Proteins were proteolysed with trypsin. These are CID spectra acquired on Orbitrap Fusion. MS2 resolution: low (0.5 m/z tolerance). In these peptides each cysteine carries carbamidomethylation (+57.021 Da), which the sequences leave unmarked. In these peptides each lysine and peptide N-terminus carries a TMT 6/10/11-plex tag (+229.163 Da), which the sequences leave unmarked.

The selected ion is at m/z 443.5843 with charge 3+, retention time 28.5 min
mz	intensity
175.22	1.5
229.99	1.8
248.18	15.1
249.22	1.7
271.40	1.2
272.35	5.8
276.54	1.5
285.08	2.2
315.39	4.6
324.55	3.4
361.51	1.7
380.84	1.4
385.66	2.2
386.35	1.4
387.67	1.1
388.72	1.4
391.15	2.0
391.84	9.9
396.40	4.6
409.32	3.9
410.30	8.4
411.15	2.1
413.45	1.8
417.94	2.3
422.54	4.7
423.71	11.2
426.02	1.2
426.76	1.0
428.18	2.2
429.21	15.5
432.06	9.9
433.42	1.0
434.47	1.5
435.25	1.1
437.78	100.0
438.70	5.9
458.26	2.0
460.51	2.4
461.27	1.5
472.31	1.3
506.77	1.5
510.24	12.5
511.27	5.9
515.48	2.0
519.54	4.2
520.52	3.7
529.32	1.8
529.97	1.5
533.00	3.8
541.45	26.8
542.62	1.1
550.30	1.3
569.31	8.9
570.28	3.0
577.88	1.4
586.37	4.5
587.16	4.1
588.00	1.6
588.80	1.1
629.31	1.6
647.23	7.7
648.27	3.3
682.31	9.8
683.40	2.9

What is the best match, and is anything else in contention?
1. PNQLHTHPR | secure

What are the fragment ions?
391.15 -> y3-H2O; 409.32 -> y3; 410.30 -> b5^2; 437.78 -> parent-H2O^3; 510.24 -> y4; 541.45 -> a3; 569.31 -> b3; 570.28 -> b3+i; 647.23 -> y5; 648.27 -> y5+i; 682.31 -> b4; 683.40 -> b4+i

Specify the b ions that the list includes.
b3, b4 and b5.

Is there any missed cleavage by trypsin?
No, none.